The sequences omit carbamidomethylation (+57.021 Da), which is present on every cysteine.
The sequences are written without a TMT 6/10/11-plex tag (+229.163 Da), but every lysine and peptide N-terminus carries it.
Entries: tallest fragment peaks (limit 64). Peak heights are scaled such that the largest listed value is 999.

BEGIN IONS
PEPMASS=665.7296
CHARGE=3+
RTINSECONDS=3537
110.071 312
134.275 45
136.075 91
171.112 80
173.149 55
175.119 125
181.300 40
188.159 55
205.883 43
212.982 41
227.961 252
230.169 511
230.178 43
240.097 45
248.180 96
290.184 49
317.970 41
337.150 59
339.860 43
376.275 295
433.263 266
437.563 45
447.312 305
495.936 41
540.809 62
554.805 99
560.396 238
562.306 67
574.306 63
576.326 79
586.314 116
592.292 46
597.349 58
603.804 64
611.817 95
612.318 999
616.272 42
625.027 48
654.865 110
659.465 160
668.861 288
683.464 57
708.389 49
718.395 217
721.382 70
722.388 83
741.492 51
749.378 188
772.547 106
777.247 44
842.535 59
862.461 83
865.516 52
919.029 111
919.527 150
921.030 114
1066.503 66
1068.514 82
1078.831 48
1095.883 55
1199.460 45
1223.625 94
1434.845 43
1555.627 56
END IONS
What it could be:
1. YKDNEDIVIAK: 99%
Modified residues: only the fixed ones | Molecular formula: C82[13C]12H154N17[15N]3O26 | Precursor mass error: +0.6 ppm | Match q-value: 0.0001 | Protein match: Protein disulfide-isomerase (Pdi, P54399) | Protein's organism: Drosophila melanogaster | Measured neutral mass: 1994.167 Da | Order not shown by the fragments: Y1-D3, N4-E5
Fragment ions: 136.075 (immonium Y); 230.169 (tag ion); 376.275 (y1); 433.263 (b3(2+)); 447.312 (y2); 554.805 (b5(2+)); 560.396 (y3); 603.804 (b6-NH3(2+)); 612.318 (b6(2+)); 659.465 (y4); 668.861 (b7(2+)); 718.395 (b8(2+)); 772.547 (y5); 865.516 (b3); 1223.625 (b6)

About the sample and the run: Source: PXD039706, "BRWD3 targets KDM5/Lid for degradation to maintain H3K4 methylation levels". The specimen is from Drosophila melanogaster. The sample: material: embryos; time: 18-24 h after egg laying; extract: anti-HA immunoprecipitation; mixed conditions: BRWD3-HA IP and Oregon-R control IP, 3 replicates each. The peptides result from digestion with trypsin. MS instrument: Orbitrap Fusion | fragmentation: HCD.